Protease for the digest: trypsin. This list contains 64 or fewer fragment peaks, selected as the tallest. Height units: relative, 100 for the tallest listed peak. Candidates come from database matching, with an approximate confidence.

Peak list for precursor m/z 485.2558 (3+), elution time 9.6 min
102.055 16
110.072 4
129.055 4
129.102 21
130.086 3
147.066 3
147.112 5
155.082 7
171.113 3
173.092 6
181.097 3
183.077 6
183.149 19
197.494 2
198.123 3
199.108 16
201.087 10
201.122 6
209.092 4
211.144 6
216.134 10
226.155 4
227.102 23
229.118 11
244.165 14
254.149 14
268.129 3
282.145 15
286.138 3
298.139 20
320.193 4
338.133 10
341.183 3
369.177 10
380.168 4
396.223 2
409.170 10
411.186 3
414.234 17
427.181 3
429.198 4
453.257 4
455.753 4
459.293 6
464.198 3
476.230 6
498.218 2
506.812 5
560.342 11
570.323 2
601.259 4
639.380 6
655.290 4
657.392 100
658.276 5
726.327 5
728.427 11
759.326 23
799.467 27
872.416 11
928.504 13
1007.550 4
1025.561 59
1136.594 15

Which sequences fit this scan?
EAVEPEAAPTSKPK 99%

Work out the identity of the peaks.
- 102.055: a1
- 129.102: y1-H2O
- 130.086: y1-NH3
- 147.112: y1
- 171.113: int. AV
- 173.092: a2
- 181.097: int. PT-H2O
- 183.077: b2-H2O
- 198.123: int. SK-H2O
- 199.108: int. PT
- 201.087: b2
- 201.122: int. VE-CO
- 209.092: int. EP-H2O
- 216.134: int. SK
- 226.155: y2-H2O
- 227.102: int. EP
- 229.118: int. VE
- 244.165: y2
- 268.129: int. PTS-H2O
- 282.145: b3-H2O
- 286.138: int. PTS
- 298.139: int. PEA
- 320.193: y6-H2O 2+
- 341.183: int. AAPT
- 369.177: int. PEAA
- 411.186: b4-H2O
- 414.234: int. PTSK
- 427.181: int. EPEA
- 429.198: b4
- 455.753: y9-H2O 2+
- 459.293: y4
- 560.342: y5
- 639.380: y6-H2O
- 655.290: b6
- 657.392: y6
- 726.327: b7
- 728.427: y7
- 799.467: y8
- 928.504: y9
- 1007.550: y10-H2O
- 1025.561: y10
- 1136.594: y11-H2O

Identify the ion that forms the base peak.
The identity of the m/z 657.392 peak is y6: the last 6 residues (PTSKPK), charge 1+.

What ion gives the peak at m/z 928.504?
The ion at m/z 928.504 is y9, corresponding to the last 9 residues (EAAPTSKPK), charge 1+.

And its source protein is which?
Involucrin repeat protein (SMACR_04816, A0A8S8ZXQ8), residues 4609 to 4622.